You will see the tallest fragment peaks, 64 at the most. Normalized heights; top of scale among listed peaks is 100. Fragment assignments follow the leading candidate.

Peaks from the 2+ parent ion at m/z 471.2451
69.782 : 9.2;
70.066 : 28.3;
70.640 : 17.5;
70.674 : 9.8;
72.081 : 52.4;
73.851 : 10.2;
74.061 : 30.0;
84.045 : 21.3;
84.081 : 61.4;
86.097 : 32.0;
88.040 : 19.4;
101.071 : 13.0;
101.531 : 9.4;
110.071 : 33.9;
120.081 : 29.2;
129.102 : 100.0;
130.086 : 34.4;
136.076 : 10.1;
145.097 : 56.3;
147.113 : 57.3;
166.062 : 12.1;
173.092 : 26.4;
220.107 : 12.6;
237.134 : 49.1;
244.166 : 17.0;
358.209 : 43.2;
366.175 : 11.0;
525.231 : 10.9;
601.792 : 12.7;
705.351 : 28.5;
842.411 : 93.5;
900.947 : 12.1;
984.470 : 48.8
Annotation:
P immonium 70.066
V immonium 72.081
E-H2O immonium 84.045
K-NH3 immonium 84.081
H immonium 110.071
F immonium 120.081
y1-H2O 129.102
y1-NH3 130.086
y1 147.113
b2 237.134
y3 358.209
b3 366.175
y6 705.351
y7 842.411
Likeliest peptide: VHEAFPNK
Probability: 0.99
Also possible: -
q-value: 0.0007
Source protein: Glucosylceramidase (SAMN05444388_101371, A0A1M5GEM5)
Position in protein: 325-332
Taxon: Flavobacterium johnsoniae
Residues whose order the peaks leave open: A4-F5, P6-N7

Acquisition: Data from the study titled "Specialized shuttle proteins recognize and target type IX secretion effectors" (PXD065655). In terms of species, the sample is from Flavobacterium johnsoniae. Sample conditions: strain: CJ1827 (streptomycin-resistant derivative of ATCC 17061); material: cell lysate; medium: Casitone Yeast Extract (CYE); extract: anti-GFP co-immunoprecipitation after DSSO cross-linking. For digestion, trypsin was used. Spectrometer: Q Exactive Plus. The software merged each recognised isotope cluster into one peak at charge 1.